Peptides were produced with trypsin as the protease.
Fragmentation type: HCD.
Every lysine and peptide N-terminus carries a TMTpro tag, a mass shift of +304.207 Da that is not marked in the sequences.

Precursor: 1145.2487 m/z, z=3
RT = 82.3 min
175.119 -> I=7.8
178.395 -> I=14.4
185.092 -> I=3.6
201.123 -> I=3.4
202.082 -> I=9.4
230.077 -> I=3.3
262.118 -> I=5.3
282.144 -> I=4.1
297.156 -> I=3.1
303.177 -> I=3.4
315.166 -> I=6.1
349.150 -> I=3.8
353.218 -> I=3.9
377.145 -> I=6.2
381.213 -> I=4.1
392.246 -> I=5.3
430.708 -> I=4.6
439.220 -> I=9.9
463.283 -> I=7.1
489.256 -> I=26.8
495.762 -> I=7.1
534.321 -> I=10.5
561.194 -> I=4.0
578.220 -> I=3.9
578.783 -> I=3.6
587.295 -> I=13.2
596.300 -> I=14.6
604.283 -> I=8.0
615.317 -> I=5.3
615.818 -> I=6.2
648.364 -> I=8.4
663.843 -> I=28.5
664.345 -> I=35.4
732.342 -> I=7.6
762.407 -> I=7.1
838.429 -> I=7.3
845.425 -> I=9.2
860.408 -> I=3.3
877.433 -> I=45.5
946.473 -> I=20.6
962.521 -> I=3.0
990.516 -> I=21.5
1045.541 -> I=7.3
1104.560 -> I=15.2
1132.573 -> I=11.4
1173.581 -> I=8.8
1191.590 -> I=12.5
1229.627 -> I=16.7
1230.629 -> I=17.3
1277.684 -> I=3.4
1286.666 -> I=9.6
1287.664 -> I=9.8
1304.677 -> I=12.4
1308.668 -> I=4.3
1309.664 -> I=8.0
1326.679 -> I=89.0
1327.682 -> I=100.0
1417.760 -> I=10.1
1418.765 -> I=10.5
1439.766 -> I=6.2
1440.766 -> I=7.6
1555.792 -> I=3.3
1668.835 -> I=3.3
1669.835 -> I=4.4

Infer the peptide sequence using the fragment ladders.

From precursor m/z 1145.2487 and charge 3+, the neutral mass comes to 3432.724 Da.

y fragments, read from the C-terminus, starting with one water and one proton (19.018):
y1 175.119: +156.101 = R
y2 303.177: +128.058 = Q
y3 489.256: +186.079 = W
y4 604.283: +115.027 = D
y5 732.342: +128.059 = Q
y6 845.425: +113.083 = L/I
y7 946.473: +101.048 = T
y8 1045.541: +99.068 = V
y9 1132.573: +87.032 = S
y10 1229.627: +97.054 = P
y11 1326.679: +97.052 = P
y12 1439.766: +113.087 = L/I
y14 1668.835: +229.069 = perhaps D + N (order unknown)
The gap from the last y ion to the whole peptide (MH+) is 1764.90, which corresponds to a gap that this step does not resolve

b ions read from the N-terminal end; the starting point is a proton (1.007):
b1 392.246: +391.239 = S with the terminal +304.21
b2 463.283: +71.037 = A
b3 534.321: +71.038 = A
b4 648.364: +114.043 = N
b5 762.407: +114.043 = N
b6 877.433: +115.026 = D
b7 990.516: +113.083 = L/I
b8 1104.560: +114.044 = N
b9 1191.590: +87.030 = S
b10 1304.677: +113.087 = L/I
b11 1417.760: +113.083 = L/I

Across the two ladders, b 1417.760 to the complement of y 1668.835: 348.14 = a gap that this step does not resolve

Result: SAANNDLNSLL<348.14><229.069>LPPSVTLQDWQR, incomplete where a mass is shown. I and L are not distinguished.

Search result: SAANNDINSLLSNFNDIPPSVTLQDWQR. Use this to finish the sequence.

348.14 = SNF (calculated 348.143)
229.069 = ND (calculated 229.070)
The peptide's calculated mass is 3432.723 Da.

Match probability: 0.99
Ion assignments:
y1: 175.119
internal-PS: 185.092
internal-SL: 201.123
internal-NS: 202.082
internal-ND: 230.077
internal-NF: 262.118
internal-PPS: 282.144
internal-INS-H2O: 297.156
y2: 303.177
internal-INS: 315.166
internal-SNF: 349.150
internal-FND: 377.145
internal-PPSV: 381.213
b1: 392.246
b2: 463.283
y3: 489.256
b3: 534.321
y4: 604.283
y10 2+: 615.317
y10 2+ isotope: 615.818
b4: 648.364
y11 2+: 663.843
y11 2+ isotope: 664.345
y5: 732.342
b5: 762.407
y6: 845.425
b6-NH3: 860.408
b6: 877.433
y7: 946.473
a7: 962.521
b7: 990.516
y8: 1045.541
b8: 1104.560
y9: 1132.573
b9-H2O: 1173.581
b9: 1191.590
y10: 1229.627
y10 isotope: 1230.629
b10-H2O: 1286.666
b10-H2O isotope: 1287.664
b10: 1304.677
y11-H2O: 1308.668
y11-NH3: 1309.664
y11: 1326.679
y11 isotope: 1327.682
b11: 1417.760
b11 isotope: 1418.765
y12: 1439.766
y12 isotope: 1440.766
y14: 1668.835
y14 isotope: 1669.835